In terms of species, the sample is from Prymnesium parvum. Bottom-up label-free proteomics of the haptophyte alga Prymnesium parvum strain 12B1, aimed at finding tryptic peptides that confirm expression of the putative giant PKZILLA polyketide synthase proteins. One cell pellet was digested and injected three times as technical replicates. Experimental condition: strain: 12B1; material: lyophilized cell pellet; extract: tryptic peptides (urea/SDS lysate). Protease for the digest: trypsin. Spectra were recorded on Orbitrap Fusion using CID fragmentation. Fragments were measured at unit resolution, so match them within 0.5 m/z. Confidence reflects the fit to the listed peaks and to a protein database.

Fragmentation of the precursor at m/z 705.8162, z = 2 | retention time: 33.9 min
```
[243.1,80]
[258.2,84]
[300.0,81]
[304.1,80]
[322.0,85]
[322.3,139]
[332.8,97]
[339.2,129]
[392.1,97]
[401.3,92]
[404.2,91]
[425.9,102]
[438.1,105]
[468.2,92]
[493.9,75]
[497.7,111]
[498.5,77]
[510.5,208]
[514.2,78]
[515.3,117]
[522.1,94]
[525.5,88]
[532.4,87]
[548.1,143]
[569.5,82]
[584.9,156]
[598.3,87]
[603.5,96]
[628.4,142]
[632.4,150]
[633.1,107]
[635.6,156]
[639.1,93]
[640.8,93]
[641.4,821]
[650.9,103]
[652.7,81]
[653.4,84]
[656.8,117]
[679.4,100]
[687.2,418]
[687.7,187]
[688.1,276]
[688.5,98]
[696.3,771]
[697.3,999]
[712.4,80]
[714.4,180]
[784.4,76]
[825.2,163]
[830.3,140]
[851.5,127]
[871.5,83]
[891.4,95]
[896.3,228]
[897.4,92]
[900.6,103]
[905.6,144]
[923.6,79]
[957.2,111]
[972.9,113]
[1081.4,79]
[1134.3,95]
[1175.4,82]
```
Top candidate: LESNAAQPDYM[Oxidation]R (prob. 99%)
Modifications: oxidation on M11
Monoisotopic mass: 1409.6245 Da
Error: -4.7 ppm
Intensity explained: 14%
Bond coverage: 5 of 11
Source protein: Threonine dehydratase (AB1Y20_008456, A0AB34IQD1)
Position in protein: 65-76
Taxon: Prymnesium parvum
Neutral mass: 1409.618 Da
Ions assigned: 322.3 y2, 896.3 y7, 1081.4 y9, 584.9 y10^2+, 243.1 b2, 515.3 b5, 714.4 b7, 304.1 y2-18, 468.2 y3-17, 679.4 y5-18, 897.4 y7 isotope